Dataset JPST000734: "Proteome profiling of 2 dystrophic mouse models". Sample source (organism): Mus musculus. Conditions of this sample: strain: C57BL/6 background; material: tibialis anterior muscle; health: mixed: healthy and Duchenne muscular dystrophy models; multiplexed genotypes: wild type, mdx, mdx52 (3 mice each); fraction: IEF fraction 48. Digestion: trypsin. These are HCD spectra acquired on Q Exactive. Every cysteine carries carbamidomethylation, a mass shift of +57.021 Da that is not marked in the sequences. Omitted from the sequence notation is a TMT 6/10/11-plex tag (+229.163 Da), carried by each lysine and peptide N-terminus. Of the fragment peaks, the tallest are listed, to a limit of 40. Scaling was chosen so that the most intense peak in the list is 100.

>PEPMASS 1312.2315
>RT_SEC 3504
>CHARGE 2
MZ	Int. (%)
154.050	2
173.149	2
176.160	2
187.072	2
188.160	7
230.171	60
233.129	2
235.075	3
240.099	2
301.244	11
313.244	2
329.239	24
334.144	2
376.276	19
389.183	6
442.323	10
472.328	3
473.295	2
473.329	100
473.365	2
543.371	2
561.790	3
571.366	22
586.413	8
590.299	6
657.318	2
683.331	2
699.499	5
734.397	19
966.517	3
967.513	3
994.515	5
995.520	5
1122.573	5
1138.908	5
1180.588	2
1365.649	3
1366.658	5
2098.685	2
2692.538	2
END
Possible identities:
1. VLEM(diox)PYQGGELSM(ox)VILLPK | fairly confident
Molecular formula: C113[13C]8H201N23[15N]2O34S2; Precursor error: +2.5 ppm; Bonds covered: 11 of 18; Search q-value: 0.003; Source protein: Leukocyte elastase inhibitor A (Serpinb1a, Q9D154); Position in protein: 216-234; Precursor neutral mass: 2622.448 Da; Order not shown by the fragments: P5-Y6, G8-E10, L11-I15
Marked peaks:
- int GE, 187.072
- tag ion, 230.171
- int SM(ox), 235.075
- a1, 301.244
- b1, 329.239
- int SM(ox)V, 334.144
- y1, 376.276
- int PYQ, 389.183
- b2, 442.323
- y2, 473.329
- a3, 543.371
- b3, 571.366
- y3, 586.413
- y4, 699.499
- b4, 734.397
- a6, 966.517
- a6+i, 967.513
- b6, 994.515
- b6+i, 995.520
- b7, 1122.573
- b10, 1365.649